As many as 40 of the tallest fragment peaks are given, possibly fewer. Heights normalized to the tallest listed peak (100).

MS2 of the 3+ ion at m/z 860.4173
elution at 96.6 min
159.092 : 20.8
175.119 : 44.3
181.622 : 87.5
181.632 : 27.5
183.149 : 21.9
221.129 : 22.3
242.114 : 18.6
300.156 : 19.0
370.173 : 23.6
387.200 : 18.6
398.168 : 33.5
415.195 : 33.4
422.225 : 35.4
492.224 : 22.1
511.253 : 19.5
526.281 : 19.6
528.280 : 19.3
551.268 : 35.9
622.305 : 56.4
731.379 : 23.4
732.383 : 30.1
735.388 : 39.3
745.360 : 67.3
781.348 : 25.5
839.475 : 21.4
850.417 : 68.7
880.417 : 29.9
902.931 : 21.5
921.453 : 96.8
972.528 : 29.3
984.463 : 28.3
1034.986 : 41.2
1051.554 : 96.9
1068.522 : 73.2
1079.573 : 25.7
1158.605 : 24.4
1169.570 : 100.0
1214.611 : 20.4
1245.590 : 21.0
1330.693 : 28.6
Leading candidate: NGSGVIFGQTSNTFTFADLAESTSK, 90%
Modified residues: none; Molecular formula: C112H171N29O41; Calculated monoisotopic mass: 2578.2187 Da; Cleavages seen: 10 of 24; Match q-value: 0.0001; Observed mass: 2578.230 Da
Assigned peaks: y11 1169.570, y9 921.453, y10 1068.522, y8 850.417, y6 622.305, y7 735.388, y5 551.268, y4 422.225, b5-NH3 398.168, b5 415.195, b13-H2O 1245.590, b6-NH3 511.253, b6 528.280, int(ADL) 300.156, a5 387.200

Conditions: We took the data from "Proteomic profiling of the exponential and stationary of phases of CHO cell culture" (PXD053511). Derived from Cricetulus griseus. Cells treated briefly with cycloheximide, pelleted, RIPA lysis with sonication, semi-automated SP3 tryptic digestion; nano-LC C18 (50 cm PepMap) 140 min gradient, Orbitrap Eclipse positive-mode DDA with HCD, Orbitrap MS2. The sample: strain: CHO-K1GS (non-antibody producing); material: cell pellet; medium: CD FortiCHO with 4 mM L-glutamine; treatment: cycloheximide before harvest; dose: 100 µg/ml for 5 min; time: 96 h (exponential phase). Digestion: trypsin. Run on Orbitrap Eclipse, fragmented with HCD.